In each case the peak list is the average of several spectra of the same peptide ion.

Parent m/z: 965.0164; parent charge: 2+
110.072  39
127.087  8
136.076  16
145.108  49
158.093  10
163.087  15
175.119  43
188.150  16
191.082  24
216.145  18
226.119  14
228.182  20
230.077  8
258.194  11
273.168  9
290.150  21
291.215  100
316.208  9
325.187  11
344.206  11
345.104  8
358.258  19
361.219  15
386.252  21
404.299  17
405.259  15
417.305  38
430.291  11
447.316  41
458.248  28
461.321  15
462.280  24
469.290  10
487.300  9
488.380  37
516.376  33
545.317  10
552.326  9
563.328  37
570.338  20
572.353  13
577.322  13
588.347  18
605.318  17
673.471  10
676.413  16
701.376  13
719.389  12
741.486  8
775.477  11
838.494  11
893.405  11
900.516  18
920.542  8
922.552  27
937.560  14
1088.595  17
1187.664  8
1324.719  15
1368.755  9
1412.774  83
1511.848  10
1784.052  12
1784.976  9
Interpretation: [+144.1021]-AQNFC[+57.0215]QVVYLDRK[+144.1021]
Posterior probability: 99%
Modified residues: an iTRAQ 4-plex tag on the N-terminus, carbamidomethylation on C5 and an iTRAQ 4-plex tag on K13
Elemental formula: C80[13C]6H137N23[15N]2O23S
Calculated monoisotopic mass: 1928.0182 Da
Backbone bonds with an ion: 9 of 12
Stretches of unproven order: C5-Q6, Y9-D11
Annotation:
  291.215 y1
  145.108 cleaved tag
  447.316 y2
  458.248 b3
  216.145 b1
  605.318 b4
  136.076 Y immonium
  188.150 a1
  1324.719 y9
  937.560 y6
  577.322 a4
  430.291 y2-17
  893.405 b6
  838.494 y5
  344.206 b2
  545.317 y3-17
  316.208 a2
  920.542 y6-17

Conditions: organism=Plasmodium falciparum. Fragment ions were generated by HCD.